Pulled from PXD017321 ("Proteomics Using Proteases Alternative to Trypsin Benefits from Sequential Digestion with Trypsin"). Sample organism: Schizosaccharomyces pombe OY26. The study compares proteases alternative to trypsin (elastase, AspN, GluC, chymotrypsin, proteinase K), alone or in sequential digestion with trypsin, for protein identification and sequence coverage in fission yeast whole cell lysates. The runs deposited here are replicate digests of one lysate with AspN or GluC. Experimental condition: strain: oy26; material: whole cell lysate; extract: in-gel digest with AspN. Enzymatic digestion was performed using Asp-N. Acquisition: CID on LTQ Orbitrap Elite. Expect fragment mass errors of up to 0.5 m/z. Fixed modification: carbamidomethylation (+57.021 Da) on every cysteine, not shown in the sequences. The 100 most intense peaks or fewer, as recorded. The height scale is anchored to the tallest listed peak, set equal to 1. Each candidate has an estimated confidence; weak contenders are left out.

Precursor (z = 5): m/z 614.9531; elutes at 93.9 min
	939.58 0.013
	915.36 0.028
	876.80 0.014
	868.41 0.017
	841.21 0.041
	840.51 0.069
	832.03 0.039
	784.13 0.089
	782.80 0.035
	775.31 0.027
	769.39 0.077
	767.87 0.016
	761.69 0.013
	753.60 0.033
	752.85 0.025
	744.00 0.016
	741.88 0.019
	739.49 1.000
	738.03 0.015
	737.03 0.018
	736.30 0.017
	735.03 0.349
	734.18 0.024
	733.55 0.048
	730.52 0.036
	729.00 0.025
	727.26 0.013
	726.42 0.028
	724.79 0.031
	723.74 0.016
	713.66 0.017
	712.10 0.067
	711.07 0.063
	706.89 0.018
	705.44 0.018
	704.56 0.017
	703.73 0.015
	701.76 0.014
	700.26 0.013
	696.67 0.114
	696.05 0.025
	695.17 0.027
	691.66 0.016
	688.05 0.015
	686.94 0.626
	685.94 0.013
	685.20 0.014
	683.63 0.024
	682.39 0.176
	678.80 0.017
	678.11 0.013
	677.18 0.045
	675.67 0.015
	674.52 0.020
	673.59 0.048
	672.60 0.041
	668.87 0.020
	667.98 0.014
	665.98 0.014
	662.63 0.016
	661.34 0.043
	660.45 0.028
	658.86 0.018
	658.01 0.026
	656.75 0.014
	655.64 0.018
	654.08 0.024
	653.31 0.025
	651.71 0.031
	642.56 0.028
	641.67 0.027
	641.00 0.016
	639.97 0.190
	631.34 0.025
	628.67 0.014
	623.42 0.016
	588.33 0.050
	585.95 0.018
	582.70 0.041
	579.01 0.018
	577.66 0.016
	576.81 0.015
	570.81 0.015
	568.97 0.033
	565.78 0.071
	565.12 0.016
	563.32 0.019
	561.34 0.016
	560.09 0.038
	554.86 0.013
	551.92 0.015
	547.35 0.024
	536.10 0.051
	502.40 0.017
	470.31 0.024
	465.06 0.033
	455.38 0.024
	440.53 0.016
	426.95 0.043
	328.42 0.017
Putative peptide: DKQGRSVPAPGQGILTGAREIATKTPLPIV
ID confidence: 0.99
PTMs: none; Molecular formula: C135H232N40O41; Bond coverage: 3 of 29; Taxon: Schizosaccharomyces pombe; Order not shown by the fragments: D1-G13, T16-V30
Labelled peaks: b13++ 639.97, b14++ 696.67, b22+++ or y22+++ 735.03, y15++ 784.13